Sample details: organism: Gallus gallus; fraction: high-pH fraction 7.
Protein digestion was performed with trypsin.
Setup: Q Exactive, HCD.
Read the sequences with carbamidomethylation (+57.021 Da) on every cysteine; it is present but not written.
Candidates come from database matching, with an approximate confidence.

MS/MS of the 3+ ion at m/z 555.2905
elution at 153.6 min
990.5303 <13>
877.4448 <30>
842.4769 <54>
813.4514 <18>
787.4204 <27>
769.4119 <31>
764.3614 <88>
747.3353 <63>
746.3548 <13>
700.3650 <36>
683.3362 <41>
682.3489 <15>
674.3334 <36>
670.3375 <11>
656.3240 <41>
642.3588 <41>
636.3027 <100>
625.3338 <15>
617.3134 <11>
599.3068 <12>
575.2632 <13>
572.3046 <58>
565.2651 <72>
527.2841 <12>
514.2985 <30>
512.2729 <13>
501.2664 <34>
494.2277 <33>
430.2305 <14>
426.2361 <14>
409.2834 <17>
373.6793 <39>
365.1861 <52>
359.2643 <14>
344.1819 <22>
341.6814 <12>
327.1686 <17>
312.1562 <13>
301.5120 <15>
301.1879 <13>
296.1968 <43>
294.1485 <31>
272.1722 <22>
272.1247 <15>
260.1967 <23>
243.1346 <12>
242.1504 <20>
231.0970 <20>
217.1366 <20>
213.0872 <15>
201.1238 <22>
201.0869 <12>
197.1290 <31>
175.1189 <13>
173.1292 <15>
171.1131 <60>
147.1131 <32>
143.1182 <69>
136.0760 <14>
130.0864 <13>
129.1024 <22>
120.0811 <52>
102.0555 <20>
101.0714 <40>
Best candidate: VASSVTELIQAAEAM(ox)K (confidence 99%)
Molecular formula: C70H122N18O26S; Theoretical neutral mass: 1662.8498 Da; Explained intensity: 70%; Cleavages seen: 10 of 15; Residues the ladder does not order: V1-A2, S3-E7
Peak labels:
mz,ion
101.0714,imm Q
102.0555,imm E
129.1024,y1-H2O
130.0864,y1-NH3
143.1182,a2
147.1131,y1
171.1131,b2
173.1292,internal VT-CO
201.0869,internal AE
201.1238,internal VT
213.0872,internal TE-H2O
231.0970,internal TE
242.1504,internal IQ
243.1346,internal EL
272.1247,internal AAE
294.1485,y2
301.1879,y3-CH4SO
327.1686,b4-H2O
344.1819,internal TEL
365.1861,y3
373.6793,y7-H2O²⁺
426.2361,b5-H2O
430.2305,y4-CH4SO
494.2277,y4
501.2664,y5-CH4SO
527.2841,b6-H2O
565.2651,y5
572.3046,y6-CH4SO
636.3027,y6
656.3240,b7-H2O
674.3334,b7
700.3650,y7-CH4SO
746.3548,y7-H2O
747.3353,y7-NH3
764.3614,y7
769.4119,b8-H2O
787.4204,b8
813.4514,y8-CH4SO
877.4448,y8
990.5303,y9